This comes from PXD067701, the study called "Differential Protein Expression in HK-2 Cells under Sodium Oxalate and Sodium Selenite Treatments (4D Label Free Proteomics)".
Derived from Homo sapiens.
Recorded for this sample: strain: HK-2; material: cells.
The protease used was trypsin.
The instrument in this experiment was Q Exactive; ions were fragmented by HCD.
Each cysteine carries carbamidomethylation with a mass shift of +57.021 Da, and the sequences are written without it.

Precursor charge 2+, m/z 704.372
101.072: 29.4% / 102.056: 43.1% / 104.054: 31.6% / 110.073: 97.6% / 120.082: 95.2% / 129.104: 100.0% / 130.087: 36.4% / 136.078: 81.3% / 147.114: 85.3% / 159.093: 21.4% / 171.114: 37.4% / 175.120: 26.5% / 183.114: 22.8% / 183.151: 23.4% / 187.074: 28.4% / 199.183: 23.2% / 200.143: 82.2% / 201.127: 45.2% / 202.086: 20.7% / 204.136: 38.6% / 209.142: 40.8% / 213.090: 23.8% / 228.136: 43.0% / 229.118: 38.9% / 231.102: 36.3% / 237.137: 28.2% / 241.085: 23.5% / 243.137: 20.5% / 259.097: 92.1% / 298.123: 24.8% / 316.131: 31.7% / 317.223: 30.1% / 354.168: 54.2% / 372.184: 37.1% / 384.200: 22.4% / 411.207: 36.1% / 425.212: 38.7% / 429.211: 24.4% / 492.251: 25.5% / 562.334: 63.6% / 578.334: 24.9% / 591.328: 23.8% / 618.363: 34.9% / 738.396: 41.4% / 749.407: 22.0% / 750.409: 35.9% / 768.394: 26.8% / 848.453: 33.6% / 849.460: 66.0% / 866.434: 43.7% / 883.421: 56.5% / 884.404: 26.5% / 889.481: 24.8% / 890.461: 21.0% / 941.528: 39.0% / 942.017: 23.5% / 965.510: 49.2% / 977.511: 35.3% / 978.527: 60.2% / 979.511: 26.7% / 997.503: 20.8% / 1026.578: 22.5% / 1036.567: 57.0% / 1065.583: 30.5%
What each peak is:
y1: 147.114
y4: 492.251
y5: 591.328
y6: 738.396
y7: 866.434
y8: 965.510
y9: 1036.567
b2: 259.097
b3: 372.184
y1-H2O: 129.104
y1-NH3: 130.087
y7-H2O: 848.453
y7-NH3^2: 425.212
b2-H2O: 241.085
b3-H2O: 354.168
a1: 102.056
a2: 231.102
imm Q: 101.072
imm M: 104.054
imm F: 120.082
Peptide call: EEIAVQFVDMVK (prob. 0.99)
Modified residues: none; Molecular formula: C63H102N14O20S; Bonds covered: 8 of 11; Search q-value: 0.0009; Protein: D-3-phosphoglycerate dehydrogenase (PHGDH, O43175); Measured neutral mass: 1406.729 Da; Peptide ends: one end was not made by the enzyme; Residues the ladder does not order: D9-V11